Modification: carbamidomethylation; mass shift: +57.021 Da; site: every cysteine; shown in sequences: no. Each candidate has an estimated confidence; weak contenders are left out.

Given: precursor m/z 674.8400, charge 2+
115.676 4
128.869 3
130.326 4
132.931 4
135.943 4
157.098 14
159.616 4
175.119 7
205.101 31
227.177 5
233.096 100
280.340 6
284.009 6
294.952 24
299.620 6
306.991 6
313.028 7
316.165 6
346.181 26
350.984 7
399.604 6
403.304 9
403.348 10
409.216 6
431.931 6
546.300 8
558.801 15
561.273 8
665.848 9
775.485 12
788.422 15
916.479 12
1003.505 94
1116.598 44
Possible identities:
- TMISQIEEIER - 0.90
Modified residues: none
Chemical formula: C56H97N15O21S
Mass error: -3.7 ppm
Source protein: RAD50-interacting protein 1 (RINT1, Q6NUQ1)
Protein's organism: Homo sapiens
Residues whose order the peaks leave open: T1-M2, I6-E10
Peaks accounted for: 175.119 -> y1, 205.101 -> a2, 233.096 -> b2, 346.181 -> b3, 558.801 -> y9 2+, 561.273 -> b5, 665.848 -> parent-H2O 2+, 788.422 -> y6, 916.479 -> y7, 1003.505 -> y8, 1116.598 -> y9

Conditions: The specimen is from Homo sapiens. Which fragmentation method? HCD.